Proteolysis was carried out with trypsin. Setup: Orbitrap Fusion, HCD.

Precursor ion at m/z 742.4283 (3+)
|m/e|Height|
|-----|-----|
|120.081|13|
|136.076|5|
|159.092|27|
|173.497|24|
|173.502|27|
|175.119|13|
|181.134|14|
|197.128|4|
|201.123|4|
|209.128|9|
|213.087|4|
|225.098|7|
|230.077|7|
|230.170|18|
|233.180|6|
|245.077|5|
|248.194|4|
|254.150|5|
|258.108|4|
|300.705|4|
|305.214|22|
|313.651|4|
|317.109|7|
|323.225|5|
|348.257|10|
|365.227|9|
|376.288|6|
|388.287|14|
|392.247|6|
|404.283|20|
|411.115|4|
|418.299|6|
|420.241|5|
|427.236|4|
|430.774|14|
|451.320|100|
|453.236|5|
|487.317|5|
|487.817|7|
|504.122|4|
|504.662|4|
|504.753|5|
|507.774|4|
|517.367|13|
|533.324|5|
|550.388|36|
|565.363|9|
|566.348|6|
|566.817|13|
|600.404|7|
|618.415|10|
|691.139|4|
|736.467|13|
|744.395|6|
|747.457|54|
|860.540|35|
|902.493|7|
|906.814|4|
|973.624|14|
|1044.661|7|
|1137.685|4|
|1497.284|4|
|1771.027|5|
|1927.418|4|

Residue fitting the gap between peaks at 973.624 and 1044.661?
Between the peaks lies a gap of 71.037, matching alanine (A), for which the residue mass is 71.037.

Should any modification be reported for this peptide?
Yes. Modification(s): a TMTpro tag on the N-terminus and a TMTpro tag on K14.

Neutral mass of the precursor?
Neutral mass = 3 × (m/z − 1.00728) = 2224.263 Da.

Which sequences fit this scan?
  [+304.2071]-VLTELLASNDEWVK[+304.2071]: firm

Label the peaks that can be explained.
{"imm. W": 159.092, "internal ND": 230.077, "internal DE": 245.077, "tag ion": 305.214, "internal SND": 317.109, "a1": 376.288, "b1": 404.283, "y1": 451.320, "b2": 517.367, "y2": 550.388, "b3-H2O": 600.404, "b3": 618.415, "y3": 736.467, "b4": 747.457, "b5": 860.540, "y13-H2O²⁺": 902.493, "b6": 973.624, "b7": 1044.661}

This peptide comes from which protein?
Ankyrin 3 (Ank3, A0ABK0M8U1), residues 2588 to 2601.

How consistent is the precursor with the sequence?
The m/z should be 742.4273 in theory, so the error is +1.4 ppm.

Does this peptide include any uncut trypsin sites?
No.

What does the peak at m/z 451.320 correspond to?
m/z 451.320 is due to y1, that is, the last residue (K), charge 1+.